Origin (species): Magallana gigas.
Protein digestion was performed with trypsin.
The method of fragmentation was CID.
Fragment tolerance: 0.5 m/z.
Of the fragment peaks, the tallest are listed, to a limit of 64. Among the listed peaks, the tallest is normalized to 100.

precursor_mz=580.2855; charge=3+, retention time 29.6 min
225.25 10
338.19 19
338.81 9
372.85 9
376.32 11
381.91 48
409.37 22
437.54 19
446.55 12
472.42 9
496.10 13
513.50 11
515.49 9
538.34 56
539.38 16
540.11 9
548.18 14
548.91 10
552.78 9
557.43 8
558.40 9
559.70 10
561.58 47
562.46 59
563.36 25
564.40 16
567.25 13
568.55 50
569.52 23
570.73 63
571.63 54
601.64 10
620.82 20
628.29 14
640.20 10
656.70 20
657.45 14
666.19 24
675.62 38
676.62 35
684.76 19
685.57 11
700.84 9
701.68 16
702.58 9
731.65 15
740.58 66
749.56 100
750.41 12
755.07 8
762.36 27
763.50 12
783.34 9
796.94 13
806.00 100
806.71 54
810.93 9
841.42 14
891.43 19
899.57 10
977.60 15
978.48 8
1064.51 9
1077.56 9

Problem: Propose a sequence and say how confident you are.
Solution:
* KLEQYSVESHEAYR 99%

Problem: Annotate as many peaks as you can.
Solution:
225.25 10 b2-NH3
338.19 19 y2
338.81 9 ?
372.85 9 ?
376.32 11 ?
381.91 48 y6++
409.37 22 y3
437.54 19 ?
446.55 12 y7++
472.42 9 ?
496.10 13 y8++
513.50 11 ?
515.49 9 ?
538.34 56 y4
539.38 16 ?
540.11 9 ?
548.18 14 ?
548.91 10 ?
552.78 9 ?
557.43 8 ?
558.40 9 ?
559.70 10 ?
561.58 47 ?
562.46 59 ?
563.36 25 ?
564.40 16 ?
567.25 13 ?
568.55 50 ?
569.52 23 ?
570.73 63 ?
571.63 54 ?
601.64 10 b10++
620.82 20 y10++
628.29 14 ?
640.20 10 ?
656.70 20 ?
657.45 14 ?
666.19 24 b11++
675.62 38 y5
676.62 35 ?
684.76 19 y11++
685.57 11 ?
700.84 9 ?
701.68 16 b12++
702.58 9 ?
731.65 15 ?
740.58 66 ?
749.56 100 y12++ or b6
750.41 12 ?
755.07 8 ?
762.36 27 y6
763.50 12 y6 M+1
783.34 9 ?
796.94 13 ?
806.00 100 y13++
806.71 54 ?
810.93 9 ?
841.42 14 ?
891.43 19 y7
899.57 10 ?
977.60 15 b8
978.48 8 b8 M+1
1064.51 9 b9
1077.56 9 y9

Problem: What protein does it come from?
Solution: Dynein beta chain, ciliary (CGI_10005381, K1PAG1), residues 3950 to 3963; it is shared, with other genes numbering 1.

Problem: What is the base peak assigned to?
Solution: You are looking at y13++ at m/z 806.00, which corresponds to the last 13 residues (LEQYSVESHEAYR), charge 2+.